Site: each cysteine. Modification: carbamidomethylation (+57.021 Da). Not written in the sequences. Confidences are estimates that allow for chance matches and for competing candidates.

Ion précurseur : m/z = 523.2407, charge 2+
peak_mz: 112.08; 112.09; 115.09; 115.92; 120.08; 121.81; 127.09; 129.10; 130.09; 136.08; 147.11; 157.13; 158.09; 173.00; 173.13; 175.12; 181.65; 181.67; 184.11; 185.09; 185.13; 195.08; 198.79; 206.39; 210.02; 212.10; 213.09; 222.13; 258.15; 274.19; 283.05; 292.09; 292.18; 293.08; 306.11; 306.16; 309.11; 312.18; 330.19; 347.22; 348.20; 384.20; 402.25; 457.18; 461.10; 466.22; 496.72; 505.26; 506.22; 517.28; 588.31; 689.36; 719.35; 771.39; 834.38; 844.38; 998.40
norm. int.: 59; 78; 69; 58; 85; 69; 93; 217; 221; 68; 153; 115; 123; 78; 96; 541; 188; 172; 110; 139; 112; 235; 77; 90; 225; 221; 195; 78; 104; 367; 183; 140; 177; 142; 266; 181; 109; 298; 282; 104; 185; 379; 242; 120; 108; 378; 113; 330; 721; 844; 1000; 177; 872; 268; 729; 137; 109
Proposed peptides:
  NPDMADQVR (confidence 99%)
Elemental formula: C41H68N14O16S
Theoretical neutral mass: 1044.4658 Da
Matched intensity: 47%
Backbone bonds with an ion: 8 of 8
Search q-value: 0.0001
Protein: Methyltransferase domain-containing protein (Rv2675c, I6Y1G8)
Stretches of unproven order: none
Peaks accounted for:
mz,ion
112.09,imm(R-NH3)
158.09,y1-NH3
175.12,y1
184.11,a2
185.09,internal PD-CO
195.08,b2-NH3
212.10,b2
213.09,internal PD
274.19,y2
402.25,y3
466.22,y8^2
517.28,y4
588.31,y5
719.35,y6
834.38,y7

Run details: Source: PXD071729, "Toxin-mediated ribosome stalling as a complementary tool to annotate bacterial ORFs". Organism: Mycobacterium tuberculosis H37Rv. The proteins were cleaved with trypsin. Instrument for these spectra: Orbitrap Eclipse.